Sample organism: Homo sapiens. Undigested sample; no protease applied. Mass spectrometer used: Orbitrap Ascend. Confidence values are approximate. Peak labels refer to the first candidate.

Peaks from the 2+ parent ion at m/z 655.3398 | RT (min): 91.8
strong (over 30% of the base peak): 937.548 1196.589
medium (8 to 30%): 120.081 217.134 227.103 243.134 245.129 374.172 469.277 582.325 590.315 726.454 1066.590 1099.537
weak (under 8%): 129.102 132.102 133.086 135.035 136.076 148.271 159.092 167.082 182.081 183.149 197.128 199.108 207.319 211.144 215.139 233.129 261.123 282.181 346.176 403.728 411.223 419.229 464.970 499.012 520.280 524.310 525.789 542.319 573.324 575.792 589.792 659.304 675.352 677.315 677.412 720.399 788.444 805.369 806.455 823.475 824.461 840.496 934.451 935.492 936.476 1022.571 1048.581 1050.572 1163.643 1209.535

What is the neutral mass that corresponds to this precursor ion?
The value is 1308.665 Da, the product of (m/z − 1.00728) and 2.

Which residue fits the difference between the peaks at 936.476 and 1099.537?
The two peaks differ by 163.061; this matches tyrosine (Y), residue mass 163.063.

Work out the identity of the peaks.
{"132.102": "y1+", "136.076": "Imm-Y", "183.149": "a2+", "211.144": "b2+", "374.172": "y3-H2O+", "520.280": "y4+", "589.792": "b10++", "659.304": "b6-H2O+", "677.315": "b6+", "720.399": "y6+", "936.476": "y8+", "1099.537": "y9+", "1196.589": "y10+"}

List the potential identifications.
{"IPYSESIKEML": "high, 99%"}
Likely also present: FPEPNPRVIEL (2+, m/z 655.86): b2+ 245.129, y6+ 726.454, y7+ 840.496, y8+ 937.548, b9+ 1050.572, y9+ 1066.590, y10+ 1163.643